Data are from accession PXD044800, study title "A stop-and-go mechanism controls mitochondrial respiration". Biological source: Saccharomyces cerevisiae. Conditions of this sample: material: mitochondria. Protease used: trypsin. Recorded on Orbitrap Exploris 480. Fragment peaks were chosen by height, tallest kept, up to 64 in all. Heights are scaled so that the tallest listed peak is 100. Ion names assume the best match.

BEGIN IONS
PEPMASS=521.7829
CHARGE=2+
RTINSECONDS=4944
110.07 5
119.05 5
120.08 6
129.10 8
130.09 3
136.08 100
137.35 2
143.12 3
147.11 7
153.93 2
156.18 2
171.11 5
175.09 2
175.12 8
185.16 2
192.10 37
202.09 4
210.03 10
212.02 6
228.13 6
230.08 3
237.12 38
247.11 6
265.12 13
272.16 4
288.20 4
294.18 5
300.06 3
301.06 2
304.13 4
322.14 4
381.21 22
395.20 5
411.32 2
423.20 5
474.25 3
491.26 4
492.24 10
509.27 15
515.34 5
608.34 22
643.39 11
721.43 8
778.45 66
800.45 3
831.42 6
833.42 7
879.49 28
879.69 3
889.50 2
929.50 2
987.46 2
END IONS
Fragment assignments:
F immonium 120.08
y1-H2O 129.10
y1-NH3 130.09
Y immonium 136.08
internal GL-CO 143.12
y1 147.11
internal GL 171.11
internal VQ 228.13
a2 237.12
b2-H2O 247.11
b2 265.12
internal TGL 272.16
y2 294.18
b3-H2O 304.13
b3 322.14
y3 381.21
y4-H2O 491.26
y4-NH3 492.24
y4 509.27
y5 608.34
y6 721.43
y7 778.45
y8 879.49
Proposed sequence: YTGLVQSFK 99%
Mods: none; Monoisotopic mass: 1041.5495 Da; Precursor error: +1.7 ppm; Bond coverage: 8 of 8; Protein match: Mitochondrial pyrimidine nucleotide transporter RIM2 (RIM2, P38127); Species: Saccharomyces cerevisiae